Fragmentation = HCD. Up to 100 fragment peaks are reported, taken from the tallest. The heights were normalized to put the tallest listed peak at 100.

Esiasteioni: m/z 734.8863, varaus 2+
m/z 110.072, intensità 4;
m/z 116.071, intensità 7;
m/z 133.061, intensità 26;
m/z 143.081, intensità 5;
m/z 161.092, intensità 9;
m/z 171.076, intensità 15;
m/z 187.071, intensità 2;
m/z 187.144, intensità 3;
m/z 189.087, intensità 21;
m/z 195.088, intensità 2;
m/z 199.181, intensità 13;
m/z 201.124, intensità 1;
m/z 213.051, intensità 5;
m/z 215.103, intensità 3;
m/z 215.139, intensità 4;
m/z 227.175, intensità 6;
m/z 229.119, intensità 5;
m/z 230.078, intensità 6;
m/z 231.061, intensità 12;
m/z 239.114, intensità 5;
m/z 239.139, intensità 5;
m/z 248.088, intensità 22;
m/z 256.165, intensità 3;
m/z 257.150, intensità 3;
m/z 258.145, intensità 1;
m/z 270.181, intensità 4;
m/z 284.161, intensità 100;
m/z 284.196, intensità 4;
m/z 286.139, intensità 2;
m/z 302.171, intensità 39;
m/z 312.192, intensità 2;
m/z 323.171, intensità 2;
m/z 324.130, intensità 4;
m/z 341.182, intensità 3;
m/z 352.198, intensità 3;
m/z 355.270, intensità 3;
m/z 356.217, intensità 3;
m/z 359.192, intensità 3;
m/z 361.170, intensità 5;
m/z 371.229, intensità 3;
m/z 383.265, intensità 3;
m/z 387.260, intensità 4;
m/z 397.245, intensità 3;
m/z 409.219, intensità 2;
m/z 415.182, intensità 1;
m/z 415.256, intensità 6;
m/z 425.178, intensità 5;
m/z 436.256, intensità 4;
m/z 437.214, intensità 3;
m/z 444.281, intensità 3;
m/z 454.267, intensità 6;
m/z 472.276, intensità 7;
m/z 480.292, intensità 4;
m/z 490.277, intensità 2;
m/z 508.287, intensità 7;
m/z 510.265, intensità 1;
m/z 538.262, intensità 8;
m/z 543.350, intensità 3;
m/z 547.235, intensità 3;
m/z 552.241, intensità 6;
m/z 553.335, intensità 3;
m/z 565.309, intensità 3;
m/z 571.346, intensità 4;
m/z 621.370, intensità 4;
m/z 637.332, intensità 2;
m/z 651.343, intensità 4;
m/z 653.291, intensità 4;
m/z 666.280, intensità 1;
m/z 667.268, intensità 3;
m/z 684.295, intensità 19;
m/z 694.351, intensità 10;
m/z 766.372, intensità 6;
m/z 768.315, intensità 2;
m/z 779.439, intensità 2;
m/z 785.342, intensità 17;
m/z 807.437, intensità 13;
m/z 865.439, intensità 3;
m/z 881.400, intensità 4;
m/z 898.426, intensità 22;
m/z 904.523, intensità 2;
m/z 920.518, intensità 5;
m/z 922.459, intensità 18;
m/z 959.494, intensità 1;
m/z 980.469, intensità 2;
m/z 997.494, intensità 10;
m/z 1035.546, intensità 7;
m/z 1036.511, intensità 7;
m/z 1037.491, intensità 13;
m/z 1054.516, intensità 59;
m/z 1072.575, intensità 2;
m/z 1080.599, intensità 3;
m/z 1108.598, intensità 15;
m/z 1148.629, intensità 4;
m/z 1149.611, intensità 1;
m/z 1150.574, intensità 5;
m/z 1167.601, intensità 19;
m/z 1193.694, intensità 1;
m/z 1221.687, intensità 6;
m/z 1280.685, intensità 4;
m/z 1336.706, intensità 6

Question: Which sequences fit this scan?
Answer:
#1 STLLGVLTHGELDN [almost certain]

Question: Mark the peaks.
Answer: 133.06 -> y1; 248.09 -> y2; 361.17 -> y3; 547.24 -> y5; 684.30 -> y6; 785.34 -> y7; 898.43 -> y8; 997.49 -> y9; 1054.52 -> y10; 1167.60 -> y11; 1280.69 -> y12; 189.09 -> b2; 302.17 -> b3; 415.26 -> b4; 472.28 -> b5; 571.35 -> b6; 1108.60 -> b11; 1221.69 -> b12; 1336.71 -> b13; 230.08 -> y2-H2O; 231.06 -> y2-NH3; 666.28 -> y6-H2O; 667.27 -> y6-NH3; 768.32 -> y7-NH3; 881.40 -> y8-NH3; 980.47 -> y9-NH3; 1036.51 -> y10-H2O; 1037.49 -> y10-NH3; 1150.57 -> y11-NH3; 171.08 -> b2-H2O; 284.16 -> b3-H2O; 397.25 -> b4-H2O; 454.27 -> b5-H2O; 553.34 -> b6-H2O; 904.52 -> b9-H2O; 161.09 -> a2; 387.26 -> a4; 444.28 -> a5; 543.35 -> a6; 1080.60 -> a11; 1193.69 -> a12; 187.07 -> GE internal; 187.14 -> TL-CO internal; 195.09 -> HG internal; 199.18 -> LL-CO internal; 201.12 -> LD-CO internal; 215.14 -> TL internal; 227.18 -> LL internal; 229.12 -> LD internal; 239.11 -> TH internal; 270.18 -> LGV internal; 284.20 -> LLG internal; 324.13 -> HGE internal; 352.20 -> LTH internal; 371.23 -> GVLT internal; 383.27 -> LLGV internal; 409.22 -> LTHG internal; 415.18 -> GELD internal; 425.18 -> THGE internal; 437.21 -> HGEL internal; 110.07 -> imm H